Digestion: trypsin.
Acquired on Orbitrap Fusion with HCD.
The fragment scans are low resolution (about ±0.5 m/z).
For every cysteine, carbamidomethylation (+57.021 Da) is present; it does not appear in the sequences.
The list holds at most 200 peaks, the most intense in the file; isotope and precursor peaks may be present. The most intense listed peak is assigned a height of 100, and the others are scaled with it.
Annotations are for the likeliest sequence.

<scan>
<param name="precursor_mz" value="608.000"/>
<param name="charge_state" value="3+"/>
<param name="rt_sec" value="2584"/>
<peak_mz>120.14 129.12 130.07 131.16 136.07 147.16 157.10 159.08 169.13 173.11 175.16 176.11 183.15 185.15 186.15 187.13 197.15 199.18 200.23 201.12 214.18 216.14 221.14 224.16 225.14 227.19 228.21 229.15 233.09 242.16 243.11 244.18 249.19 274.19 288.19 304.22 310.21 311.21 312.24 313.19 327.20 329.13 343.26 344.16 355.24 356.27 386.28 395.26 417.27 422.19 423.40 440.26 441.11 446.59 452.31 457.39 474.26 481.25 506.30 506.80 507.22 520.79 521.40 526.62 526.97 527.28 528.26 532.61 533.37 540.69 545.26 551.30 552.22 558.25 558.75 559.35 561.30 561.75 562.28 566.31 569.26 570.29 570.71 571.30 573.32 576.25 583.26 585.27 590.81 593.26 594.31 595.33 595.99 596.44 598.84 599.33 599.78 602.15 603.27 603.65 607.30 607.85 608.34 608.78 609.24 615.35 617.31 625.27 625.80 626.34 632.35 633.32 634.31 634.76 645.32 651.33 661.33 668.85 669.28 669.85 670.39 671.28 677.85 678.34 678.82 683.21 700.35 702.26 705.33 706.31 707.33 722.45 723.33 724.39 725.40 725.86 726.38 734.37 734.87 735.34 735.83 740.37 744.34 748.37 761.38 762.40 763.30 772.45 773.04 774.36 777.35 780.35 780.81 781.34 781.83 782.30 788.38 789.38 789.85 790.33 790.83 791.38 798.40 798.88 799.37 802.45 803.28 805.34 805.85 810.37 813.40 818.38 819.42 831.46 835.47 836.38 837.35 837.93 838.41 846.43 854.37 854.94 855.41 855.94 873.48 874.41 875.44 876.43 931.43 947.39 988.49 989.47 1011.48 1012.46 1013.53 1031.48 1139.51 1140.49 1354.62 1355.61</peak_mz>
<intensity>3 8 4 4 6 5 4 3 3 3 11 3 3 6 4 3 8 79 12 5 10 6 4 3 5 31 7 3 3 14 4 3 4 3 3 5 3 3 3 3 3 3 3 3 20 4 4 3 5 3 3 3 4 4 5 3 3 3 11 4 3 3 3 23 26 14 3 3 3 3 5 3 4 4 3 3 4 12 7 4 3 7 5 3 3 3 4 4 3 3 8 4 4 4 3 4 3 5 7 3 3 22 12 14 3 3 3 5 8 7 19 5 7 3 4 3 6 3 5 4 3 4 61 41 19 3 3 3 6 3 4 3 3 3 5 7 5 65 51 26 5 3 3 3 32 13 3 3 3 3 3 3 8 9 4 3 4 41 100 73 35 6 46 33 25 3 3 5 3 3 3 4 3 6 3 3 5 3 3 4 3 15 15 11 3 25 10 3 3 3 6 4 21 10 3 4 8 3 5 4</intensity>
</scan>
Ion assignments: 175.16 y1, 199.18 a2, 227.19 b2, 304.22 y2, 327.20 a3, 355.24 b3, 356.27 b3 13C, 417.27 y3, 506.30 y8²⁺, 561.75 y9-NH3²⁺ or y9-H2O²⁺, 625.80 y10-NH3²⁺ or y10-H2O²⁺, 632.35 y5, 633.32 y5 13C, 677.85 y11²⁺, 734.37 y12²⁺, 761.38 y6, 762.40 y6 13C, 789.38 y13-H2O²⁺, 798.40 y13²⁺, 854.94 y14²⁺, 874.41 y7, 875.44 y7 13C, 1011.48 y8, 1012.46 y8 13C, 1139.51 y9, 1140.49 y9 13C
Putative peptide: LLQISQQHIESQLER - 0.99
Explained intensity: 32% | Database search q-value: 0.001 | Measured neutral mass: 1820.978 Da | Stretches of unproven order: S5-Q6, S11-Q12